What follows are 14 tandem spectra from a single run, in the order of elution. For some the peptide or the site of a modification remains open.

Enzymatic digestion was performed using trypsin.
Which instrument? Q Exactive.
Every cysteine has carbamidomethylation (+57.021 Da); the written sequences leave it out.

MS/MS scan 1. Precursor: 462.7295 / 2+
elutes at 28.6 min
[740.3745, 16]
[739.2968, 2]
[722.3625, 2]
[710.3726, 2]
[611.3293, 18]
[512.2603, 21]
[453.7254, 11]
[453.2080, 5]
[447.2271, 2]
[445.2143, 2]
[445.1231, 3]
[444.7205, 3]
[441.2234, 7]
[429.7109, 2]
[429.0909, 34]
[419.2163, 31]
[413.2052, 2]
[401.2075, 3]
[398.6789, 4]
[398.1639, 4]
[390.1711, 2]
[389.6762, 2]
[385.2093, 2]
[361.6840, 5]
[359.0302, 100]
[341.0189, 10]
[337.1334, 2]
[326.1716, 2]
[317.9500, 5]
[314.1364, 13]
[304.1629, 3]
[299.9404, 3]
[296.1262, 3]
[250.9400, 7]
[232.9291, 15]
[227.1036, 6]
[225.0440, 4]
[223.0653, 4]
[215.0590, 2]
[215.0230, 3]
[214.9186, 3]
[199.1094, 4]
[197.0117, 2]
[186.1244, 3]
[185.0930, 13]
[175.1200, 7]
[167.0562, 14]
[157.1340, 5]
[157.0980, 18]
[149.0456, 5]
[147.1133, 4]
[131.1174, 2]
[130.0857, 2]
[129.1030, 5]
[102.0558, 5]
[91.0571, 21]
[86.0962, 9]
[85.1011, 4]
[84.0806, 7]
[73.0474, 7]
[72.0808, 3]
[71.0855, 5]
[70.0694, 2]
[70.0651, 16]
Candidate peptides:
#1 SPEVAHER [99%]
Mass error: -1.8 ppm; Bonds covered: 7 of 7; Neutral mass: 923.444 Da
Matched peaks: imm P 70.0651, imm V 72.0808, imm E 102.0558, a2 157.0980, y1 175.1200, b2 185.0930, b3-H2O 296.1262, y2 304.1629, b3 314.1364, internal-PEV 326.1716, y6-H2O++ 361.6840, a4 385.2093, b4 413.2052, y7++ 419.2163, y3 441.2234, prec-H2O++ 453.7254, y4 512.2603, y5 611.3293, y6-H2O 722.3625, y6 740.3745

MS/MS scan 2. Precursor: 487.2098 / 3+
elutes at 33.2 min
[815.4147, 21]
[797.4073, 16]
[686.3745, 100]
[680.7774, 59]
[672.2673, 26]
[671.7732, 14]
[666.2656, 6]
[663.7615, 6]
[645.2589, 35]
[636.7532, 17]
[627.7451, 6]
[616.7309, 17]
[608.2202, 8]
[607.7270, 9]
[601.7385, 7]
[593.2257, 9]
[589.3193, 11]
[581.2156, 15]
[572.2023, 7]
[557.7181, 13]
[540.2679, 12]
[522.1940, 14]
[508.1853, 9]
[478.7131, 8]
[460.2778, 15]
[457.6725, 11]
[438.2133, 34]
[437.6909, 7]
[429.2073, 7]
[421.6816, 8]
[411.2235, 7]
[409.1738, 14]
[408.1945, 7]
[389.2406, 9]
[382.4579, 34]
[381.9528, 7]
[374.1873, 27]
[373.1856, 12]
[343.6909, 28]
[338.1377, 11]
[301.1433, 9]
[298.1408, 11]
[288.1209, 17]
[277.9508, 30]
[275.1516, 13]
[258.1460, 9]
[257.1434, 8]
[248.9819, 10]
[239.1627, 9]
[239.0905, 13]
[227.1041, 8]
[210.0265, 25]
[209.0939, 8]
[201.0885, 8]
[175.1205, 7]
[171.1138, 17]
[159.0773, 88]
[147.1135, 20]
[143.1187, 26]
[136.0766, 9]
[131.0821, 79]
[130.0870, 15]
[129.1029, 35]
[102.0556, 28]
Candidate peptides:
#1 VAANYAGNDEAAQK, carrying a calcium ion in place of two protons (+37.947 Da) at an undetermined site [40%]
#2 something unlisted [60%]
Neutral mass: 1458.608 Da
Matched peaks: imm E 102.0556, y1-H2O 129.1029, y1-NH3 130.0870, imm Y 136.0766, a2 143.1187, y1 147.1135, b2 171.1138, y2-NH3 258.1460, y12-NH3++ 636.7532, y12++ 645.2589, y13-H2O++ 671.7732, y13-NH3++ 672.2673, y13++ 680.7774

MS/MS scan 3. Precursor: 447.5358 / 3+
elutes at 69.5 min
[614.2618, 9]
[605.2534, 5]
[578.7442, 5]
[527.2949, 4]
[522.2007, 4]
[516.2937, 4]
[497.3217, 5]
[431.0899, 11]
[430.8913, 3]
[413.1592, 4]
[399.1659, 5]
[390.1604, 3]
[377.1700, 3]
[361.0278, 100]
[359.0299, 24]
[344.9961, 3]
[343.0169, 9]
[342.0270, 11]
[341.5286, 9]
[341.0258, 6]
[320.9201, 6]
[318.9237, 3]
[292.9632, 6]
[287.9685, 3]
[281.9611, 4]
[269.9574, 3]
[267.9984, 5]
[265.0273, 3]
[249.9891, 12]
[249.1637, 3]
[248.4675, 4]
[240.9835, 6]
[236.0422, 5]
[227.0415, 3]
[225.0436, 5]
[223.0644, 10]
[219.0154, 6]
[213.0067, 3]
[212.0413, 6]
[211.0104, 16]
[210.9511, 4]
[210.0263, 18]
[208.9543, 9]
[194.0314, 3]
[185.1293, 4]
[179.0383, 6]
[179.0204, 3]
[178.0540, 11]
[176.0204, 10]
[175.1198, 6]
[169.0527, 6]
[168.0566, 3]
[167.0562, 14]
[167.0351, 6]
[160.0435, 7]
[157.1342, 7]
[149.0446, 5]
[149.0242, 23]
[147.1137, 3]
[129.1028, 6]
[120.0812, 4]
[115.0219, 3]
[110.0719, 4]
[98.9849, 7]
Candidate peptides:
#1 LAIMDQDGANVR, carrying a calcium ion in place of two protons (+37.947 Da) at an undetermined site [40%]
#2 something unlisted [60%]
Neutral mass: 1339.586 Da
Matched peaks: a2 157.1342, y1 175.1198, b2 185.1293, y7-H2O++ 390.1604, y7++ 399.1659, y5 516.2937, y9++ 522.2007, y10++ 578.7442, y11-H2O++ 605.2534, y11++ 614.2618

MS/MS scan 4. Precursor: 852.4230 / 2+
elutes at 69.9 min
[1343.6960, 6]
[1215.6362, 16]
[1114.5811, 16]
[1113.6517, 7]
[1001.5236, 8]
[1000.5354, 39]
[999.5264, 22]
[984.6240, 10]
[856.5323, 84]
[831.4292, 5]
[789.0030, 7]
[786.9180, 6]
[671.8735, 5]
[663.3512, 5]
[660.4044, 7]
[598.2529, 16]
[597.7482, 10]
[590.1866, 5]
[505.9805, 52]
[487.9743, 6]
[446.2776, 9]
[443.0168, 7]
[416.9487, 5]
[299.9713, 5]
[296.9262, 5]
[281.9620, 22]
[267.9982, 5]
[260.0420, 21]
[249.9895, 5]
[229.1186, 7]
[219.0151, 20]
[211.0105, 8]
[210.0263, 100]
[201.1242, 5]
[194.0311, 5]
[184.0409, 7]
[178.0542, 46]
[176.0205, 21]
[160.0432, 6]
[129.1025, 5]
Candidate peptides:
#1 MNDNDEKPVTIITGR picked at isotope +1 [80%]
#2 something unlisted [20%]
Neutral mass: 1702.831 Da (M+1 peak)
Matched peaks: y4 446.2776, b5 590.1866, y6 660.4044, y12-NH3++ 663.3512, y12++ 671.8735, y8 856.5323, y9 984.6240, y10 1113.6517

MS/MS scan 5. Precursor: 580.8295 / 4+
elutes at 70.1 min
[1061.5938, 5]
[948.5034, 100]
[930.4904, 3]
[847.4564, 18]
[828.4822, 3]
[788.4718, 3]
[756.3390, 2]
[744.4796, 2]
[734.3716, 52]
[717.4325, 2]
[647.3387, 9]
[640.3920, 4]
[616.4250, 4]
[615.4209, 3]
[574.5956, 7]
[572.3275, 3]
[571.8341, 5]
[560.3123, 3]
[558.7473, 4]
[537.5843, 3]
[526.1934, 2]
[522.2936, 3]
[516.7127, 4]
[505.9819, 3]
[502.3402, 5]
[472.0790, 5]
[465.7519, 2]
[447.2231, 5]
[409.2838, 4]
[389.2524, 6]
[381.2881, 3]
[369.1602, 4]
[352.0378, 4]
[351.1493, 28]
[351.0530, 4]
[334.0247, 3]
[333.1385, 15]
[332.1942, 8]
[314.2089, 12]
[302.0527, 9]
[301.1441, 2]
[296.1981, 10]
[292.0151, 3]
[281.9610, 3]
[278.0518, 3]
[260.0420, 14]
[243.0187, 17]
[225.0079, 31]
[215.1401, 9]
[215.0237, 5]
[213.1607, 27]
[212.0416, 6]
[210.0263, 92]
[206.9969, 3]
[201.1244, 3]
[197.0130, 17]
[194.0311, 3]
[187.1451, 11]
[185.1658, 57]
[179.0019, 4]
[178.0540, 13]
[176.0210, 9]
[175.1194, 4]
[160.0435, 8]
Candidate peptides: unknown
Neutral mass: 2319.289 Da

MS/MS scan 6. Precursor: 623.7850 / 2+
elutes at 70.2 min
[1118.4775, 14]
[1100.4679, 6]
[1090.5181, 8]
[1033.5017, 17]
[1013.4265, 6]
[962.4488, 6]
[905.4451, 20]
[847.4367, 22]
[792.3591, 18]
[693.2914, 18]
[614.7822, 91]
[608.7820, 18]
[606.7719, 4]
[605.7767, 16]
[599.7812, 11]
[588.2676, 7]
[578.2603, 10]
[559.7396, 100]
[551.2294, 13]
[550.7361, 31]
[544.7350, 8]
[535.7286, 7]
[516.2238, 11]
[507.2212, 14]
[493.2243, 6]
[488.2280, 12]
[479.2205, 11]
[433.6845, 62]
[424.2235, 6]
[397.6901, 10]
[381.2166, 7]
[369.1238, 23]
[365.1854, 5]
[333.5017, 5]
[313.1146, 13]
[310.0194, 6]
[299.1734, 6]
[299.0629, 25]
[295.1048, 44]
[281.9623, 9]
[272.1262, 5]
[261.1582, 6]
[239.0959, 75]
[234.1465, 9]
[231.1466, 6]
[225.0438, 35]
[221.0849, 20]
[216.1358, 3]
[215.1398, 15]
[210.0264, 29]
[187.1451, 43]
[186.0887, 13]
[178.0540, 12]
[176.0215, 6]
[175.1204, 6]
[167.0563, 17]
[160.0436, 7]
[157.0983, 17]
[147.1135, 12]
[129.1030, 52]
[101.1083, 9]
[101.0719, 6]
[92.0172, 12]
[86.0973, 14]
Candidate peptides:
#1 AAELIQSDFSK, carrying a calcium ion in place of two protons (+37.947 Da) at an undetermined site [40%]
#2 something unlisted [60%]
Neutral mass: 1245.555 Da
Matched peaks: imm L/I 86.0973, imm Q 101.0719, imm K 101.1083, y1-H2O 129.1030, y1 147.1135, y2-H2O 216.1358, y2 234.1465, b3 272.1262, y3 381.2166, y8-H2O++ 479.2205, y8++ 488.2280, y10++ 588.2676, prec-H2O++ 614.7822, b9 1013.4265, b10 1100.4679

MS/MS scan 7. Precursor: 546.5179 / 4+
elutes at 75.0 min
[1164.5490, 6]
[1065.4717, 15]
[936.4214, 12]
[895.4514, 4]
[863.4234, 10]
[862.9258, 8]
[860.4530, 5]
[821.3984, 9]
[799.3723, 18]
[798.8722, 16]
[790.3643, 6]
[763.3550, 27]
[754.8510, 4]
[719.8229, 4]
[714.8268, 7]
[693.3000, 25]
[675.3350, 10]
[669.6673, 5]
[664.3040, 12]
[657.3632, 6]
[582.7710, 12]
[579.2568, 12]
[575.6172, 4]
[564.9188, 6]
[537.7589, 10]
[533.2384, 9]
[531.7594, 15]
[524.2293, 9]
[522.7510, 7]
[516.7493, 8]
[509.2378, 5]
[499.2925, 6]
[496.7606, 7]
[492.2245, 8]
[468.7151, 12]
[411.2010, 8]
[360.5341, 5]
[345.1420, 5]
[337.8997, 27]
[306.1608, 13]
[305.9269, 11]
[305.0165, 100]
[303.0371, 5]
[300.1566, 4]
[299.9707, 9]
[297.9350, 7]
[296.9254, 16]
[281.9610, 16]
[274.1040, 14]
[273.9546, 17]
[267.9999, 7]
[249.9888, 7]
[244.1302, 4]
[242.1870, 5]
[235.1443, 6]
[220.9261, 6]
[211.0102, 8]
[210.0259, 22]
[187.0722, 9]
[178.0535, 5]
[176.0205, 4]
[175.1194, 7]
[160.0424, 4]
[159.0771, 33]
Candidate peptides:
#1 SADALKAPTYVEDKNSGEMR picked at isotope +1 [99%]
Bonds covered: 17 of 19; Neutral mass: 2182.042 Da (M+1 peak)
Matched peaks: b2 159.0771, y1 175.1194, internal-AD 187.0722, internal-LK 242.1870, internal-DK 244.1302, b3 274.1040, internal-DAL 300.1566, y2 306.1608, b4 345.1420, y7++ 411.2010, y8++ 468.7151, y4 492.2245, y13+++ 509.2378, y9-H2O++ 524.2293, y9++ 533.2384, y15+++ 575.6172, y5 579.2568, y10++ 582.7710, b7 657.3632, y11++ 664.3040, y18+++ 675.3350, y6 693.3000, y12++ 714.8268, y13-NH3++ 754.8510, y13++ 763.3550, y14-NH3++ 790.3643, y14++ 798.8722, y14++ 13C 799.3723, y7 821.3984, y15++ 862.9258, y15++ 13C 863.4234, y8 936.4214, y9 1065.4717, y10 1164.5490

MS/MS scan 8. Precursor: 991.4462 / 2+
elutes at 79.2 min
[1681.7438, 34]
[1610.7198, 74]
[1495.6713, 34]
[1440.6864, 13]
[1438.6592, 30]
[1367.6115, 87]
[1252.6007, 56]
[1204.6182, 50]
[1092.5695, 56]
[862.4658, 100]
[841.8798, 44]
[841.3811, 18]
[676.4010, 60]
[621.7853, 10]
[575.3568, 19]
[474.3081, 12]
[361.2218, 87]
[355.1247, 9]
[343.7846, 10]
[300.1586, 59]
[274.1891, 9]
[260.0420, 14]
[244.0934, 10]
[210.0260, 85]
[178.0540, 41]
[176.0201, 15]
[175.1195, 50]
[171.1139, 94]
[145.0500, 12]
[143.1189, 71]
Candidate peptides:
#1 GLEAN(deam)GADCTEGETTLSVR picked at isotope +1 [90%]
Bonds covered: 15 of 18; Neutral mass: 1980.878 Da (M+1 peak)
Matched peaks: a2 143.1189, b2 171.1139, y1 175.1195, internal-AN(deam)G 244.0934, y2 274.1891, b3 300.1586, y3 361.2218, y4 474.3081, y5 575.3568, y6 676.4010, y16++ 841.3811, y16++ 13C 841.8798, y8 862.4658, y10 1092.5695, y11 1252.6007, y12 1367.6115, y13 1438.6592, y14 1495.6713, y15 1610.7198, y16 1681.7438

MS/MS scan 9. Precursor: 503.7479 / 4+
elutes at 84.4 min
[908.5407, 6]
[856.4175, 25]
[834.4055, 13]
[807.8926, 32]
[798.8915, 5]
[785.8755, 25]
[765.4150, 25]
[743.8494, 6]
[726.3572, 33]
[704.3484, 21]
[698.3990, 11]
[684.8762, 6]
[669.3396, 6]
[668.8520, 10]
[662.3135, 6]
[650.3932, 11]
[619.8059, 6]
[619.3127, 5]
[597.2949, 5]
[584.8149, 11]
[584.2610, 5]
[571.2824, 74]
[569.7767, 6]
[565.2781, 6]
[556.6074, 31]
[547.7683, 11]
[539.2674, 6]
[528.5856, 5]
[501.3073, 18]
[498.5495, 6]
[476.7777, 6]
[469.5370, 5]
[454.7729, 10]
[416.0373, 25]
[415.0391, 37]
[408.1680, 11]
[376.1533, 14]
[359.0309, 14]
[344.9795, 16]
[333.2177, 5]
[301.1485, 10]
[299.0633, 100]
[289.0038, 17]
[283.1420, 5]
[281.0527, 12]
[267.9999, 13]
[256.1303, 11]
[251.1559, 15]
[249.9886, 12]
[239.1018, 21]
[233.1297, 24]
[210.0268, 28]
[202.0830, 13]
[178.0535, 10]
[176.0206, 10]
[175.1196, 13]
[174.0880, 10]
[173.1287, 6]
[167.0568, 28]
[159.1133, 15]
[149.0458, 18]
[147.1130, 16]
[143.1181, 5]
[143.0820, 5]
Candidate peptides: no peptide assigned
Neutral mass: 2010.962 Da

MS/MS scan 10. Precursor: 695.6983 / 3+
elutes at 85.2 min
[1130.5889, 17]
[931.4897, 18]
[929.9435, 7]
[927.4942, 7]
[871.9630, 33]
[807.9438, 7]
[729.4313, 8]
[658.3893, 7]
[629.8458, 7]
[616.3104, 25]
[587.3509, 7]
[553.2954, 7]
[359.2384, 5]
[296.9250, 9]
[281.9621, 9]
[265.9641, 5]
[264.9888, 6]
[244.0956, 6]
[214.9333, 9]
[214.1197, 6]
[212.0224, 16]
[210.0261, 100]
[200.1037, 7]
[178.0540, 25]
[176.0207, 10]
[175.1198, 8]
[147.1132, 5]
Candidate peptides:
#1 AAAQGADQLKAQSDAAVEALR picked at isotope +1 [99%]
Bonds covered: 11 of 20; Neutral mass: 2084.073 Da (M+1 peak)
Matched peaks: y1 175.1198, b3 214.1197, internal-GAD 244.0956, y3 359.2384, y5 587.3509, y12++ 629.8458, y6 658.3893, y7 729.4313, y15++ 807.9438, y17++ 871.9630, y9 931.4897, y11 1130.5889

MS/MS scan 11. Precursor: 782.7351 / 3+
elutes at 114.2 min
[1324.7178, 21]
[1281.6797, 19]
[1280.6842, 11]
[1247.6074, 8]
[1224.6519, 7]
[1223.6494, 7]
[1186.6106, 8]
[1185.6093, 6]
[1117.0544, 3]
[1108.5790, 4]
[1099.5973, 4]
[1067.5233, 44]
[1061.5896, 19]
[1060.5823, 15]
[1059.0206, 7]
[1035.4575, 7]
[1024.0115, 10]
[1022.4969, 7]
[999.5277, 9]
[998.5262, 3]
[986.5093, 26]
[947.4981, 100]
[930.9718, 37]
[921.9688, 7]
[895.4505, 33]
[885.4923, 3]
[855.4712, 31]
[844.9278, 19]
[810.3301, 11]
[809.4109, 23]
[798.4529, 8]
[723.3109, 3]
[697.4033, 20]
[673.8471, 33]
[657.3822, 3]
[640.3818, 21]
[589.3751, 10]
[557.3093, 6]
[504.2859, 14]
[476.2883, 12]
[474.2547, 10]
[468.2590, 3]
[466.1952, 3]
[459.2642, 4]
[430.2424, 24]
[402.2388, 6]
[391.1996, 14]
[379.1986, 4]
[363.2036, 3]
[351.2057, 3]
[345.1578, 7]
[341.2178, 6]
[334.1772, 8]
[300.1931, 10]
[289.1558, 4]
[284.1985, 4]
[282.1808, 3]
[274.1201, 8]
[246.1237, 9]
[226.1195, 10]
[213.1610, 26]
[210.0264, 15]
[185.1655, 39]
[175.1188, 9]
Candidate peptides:
#1 IVSWATAGVDPQIMGTGPIPASR + a sodium ion in place of a proton (+21.982 Da) (site open) [90%]
Neutral mass: 2345.183 Da
Matched peaks: y1 175.1188, a2 185.1655, b2 213.1610, internal-PQ 226.1195, internal-SW-CO 246.1237, internal-SW 274.1201, b3-H2O 282.1808, b3 300.1931, internal-SWA 345.1578, y4 430.2424, b4-H2O 468.2590, b5 557.3093, y6 640.3818, y7 697.4033, y8 798.4529, y16++ 809.4109, y17++ 844.9278, y9 855.4712, b9 885.4923, y18++ 895.4505, y19-H2O++ 921.9688, y19++ 930.9718, y10 986.5093, b10 1022.4969, y20++ 1024.0115, y21-NH3++ 1059.0206, y21++ 1067.5233, y11 1099.5973, y22++ 1117.0544, b12 1247.6074, y13 1324.7178

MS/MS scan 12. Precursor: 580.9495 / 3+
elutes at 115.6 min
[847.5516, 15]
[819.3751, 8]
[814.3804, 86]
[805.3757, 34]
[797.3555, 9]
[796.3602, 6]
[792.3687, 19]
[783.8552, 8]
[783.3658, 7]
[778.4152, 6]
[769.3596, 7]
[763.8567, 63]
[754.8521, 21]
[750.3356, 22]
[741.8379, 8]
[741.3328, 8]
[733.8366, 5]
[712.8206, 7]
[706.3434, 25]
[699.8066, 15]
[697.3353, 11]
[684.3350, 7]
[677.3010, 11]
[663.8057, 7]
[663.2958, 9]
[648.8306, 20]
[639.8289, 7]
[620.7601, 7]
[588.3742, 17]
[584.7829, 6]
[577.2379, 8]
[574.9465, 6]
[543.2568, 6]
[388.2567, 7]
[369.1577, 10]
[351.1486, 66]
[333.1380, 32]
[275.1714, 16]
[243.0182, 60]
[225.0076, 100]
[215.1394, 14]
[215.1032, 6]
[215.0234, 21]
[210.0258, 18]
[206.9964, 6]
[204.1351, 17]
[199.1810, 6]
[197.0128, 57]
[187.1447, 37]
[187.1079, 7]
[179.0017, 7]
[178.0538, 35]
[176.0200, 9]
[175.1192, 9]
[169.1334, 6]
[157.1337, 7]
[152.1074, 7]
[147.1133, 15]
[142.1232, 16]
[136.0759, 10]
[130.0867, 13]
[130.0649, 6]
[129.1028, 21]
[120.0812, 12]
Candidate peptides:
#1 LTDDTINQVDSLLAGK with a calcium ion in place of two protons (+37.947 Da); the site is not settled [90%]
Neutral mass: 1739.827 Da
Matched peaks: y1-H2O 129.1028, y1-NH3 130.0867, y1 147.1133, y2-NH3 187.1079, a2 187.1447, y2 204.1351, b2 215.1394, y3 275.1714, y4 388.2567, y15+++ 543.2568, prec-H2O+++ 574.9465, y6 588.3742, y12-H2O++ 639.8289, y12++ 648.8306, y13-H2O++ 697.3353, y13++ 706.3434, y14-H2O++ 754.8521, y14++ 763.8567, y15-H2O++ 805.3757, y15++ 814.3804

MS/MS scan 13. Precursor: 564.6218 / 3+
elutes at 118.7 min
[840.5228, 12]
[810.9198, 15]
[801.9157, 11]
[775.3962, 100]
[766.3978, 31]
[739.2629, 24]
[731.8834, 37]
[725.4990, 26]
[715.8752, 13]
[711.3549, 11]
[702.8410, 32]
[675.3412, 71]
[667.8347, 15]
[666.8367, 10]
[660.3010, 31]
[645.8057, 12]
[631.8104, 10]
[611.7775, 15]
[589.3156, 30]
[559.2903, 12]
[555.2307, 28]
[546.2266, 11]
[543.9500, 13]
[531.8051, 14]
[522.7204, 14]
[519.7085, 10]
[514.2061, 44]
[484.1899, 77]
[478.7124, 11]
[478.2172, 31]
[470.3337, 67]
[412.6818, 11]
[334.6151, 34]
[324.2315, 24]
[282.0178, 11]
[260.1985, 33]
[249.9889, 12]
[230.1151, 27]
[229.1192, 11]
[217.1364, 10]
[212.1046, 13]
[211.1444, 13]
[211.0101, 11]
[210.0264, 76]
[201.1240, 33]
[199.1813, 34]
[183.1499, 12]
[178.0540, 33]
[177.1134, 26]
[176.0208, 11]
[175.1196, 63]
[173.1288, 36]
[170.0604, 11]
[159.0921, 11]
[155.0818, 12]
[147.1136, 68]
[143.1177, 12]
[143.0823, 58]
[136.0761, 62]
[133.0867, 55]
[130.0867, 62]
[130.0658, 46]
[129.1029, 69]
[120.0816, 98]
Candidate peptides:
#1 AASLGDDALDAALPLIK with a calcium ion in place of two protons (+37.947 Da); the site is not settled [90%]
Neutral mass: 1690.844 Da
Matched peaks: y1-H2O 129.1029, y1-NH3 130.0867, b2 143.0823, y1 147.1136, b3-H2O 212.1046, b3 230.1151, y2 260.1985, internal-LPL 324.2315, y4 470.3337, y11++ 589.3156, y13++ 675.3412, y7 725.4990, y14++ 731.8834, b8 739.2629, y15-H2O++ 766.3978, y15++ 775.3962, y16-H2O++ 801.9157, y16++ 810.9198, y8 840.5228

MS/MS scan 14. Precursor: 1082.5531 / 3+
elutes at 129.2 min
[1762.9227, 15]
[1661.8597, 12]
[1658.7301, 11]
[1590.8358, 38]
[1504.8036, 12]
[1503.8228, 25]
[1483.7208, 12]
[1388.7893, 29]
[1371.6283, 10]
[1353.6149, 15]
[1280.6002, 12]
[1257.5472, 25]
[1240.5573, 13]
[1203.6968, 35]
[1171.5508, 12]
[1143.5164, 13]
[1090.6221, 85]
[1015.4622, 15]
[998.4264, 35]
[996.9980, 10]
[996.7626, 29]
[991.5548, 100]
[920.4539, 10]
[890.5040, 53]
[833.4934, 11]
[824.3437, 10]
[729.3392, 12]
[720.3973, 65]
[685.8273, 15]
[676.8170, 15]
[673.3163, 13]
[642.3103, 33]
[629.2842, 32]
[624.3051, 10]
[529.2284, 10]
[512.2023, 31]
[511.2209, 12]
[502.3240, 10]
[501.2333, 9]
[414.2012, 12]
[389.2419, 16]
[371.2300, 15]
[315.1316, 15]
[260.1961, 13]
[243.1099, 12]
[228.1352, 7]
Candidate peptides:
#1 QADVDICNVQNILTASN(deam)GQLVTGISMIELK [98%]
Mass error: +1.7 ppm; Bonds covered: 21 of 29; Neutral mass: 3244.637 Da
Matched peaks: internal-VQ 228.1352, internal-QN 243.1099, y2 260.1961, b3 315.1316, y3-H2O 371.2300, y3 389.2419, b4 414.2012, a5 501.2333, y4 502.3240, b5-H2O 511.2209, b5-NH3 512.2023, b5 529.2284, b6-H2O 624.3051, b6 642.3103, y6 720.3973, y7 833.4934, y8 890.5040, y9 991.5548, b9-NH3 998.4264, b9 1015.4622, y10 1090.6221, b10 1143.5164, y11 1203.6968, b11 1257.5472, b12-NH3 1353.6149, y13 1388.7893, b13 1483.7208, y14 1503.8228, y15 1590.8358, y16 1661.8597, y17 1762.9227